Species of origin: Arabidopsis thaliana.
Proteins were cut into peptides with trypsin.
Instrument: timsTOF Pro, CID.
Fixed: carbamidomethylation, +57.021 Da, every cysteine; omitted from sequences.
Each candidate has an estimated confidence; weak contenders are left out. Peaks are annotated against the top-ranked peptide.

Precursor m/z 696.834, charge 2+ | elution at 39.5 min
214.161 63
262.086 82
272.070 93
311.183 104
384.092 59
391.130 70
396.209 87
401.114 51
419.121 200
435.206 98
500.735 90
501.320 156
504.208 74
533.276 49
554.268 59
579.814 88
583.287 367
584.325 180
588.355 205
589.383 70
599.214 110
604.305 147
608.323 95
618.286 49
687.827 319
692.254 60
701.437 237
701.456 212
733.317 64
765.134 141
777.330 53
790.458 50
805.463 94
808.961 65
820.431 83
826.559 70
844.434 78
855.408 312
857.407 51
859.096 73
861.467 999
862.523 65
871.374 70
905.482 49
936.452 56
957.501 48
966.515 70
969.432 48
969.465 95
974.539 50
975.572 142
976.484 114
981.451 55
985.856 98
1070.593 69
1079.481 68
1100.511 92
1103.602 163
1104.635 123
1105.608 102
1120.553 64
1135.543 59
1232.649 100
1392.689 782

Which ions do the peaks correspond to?
  262.09 a2
  272.07 b2-H2O
  391.13 a3
  401.11 b3-H2O
  419.12 b3
  501.32 y5
  588.36 y6
  608.32 y11-NH3(2+)
  687.83 parent-H2O(2+)
  692.25 b5
  701.44 y7
  844.43 y8-NH3
  861.47 y8
  974.54 y9
  1103.60 y10
  1232.65 y11

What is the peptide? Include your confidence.
CEEICLSGGLVR (prob. 99%)

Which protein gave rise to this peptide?
Large ribosomal subunit protein uL13z (RPL13AA, Q9SFU1), residues 43 to 54 (not unique: other genes encoding it, 8).

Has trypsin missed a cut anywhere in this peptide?
Zero.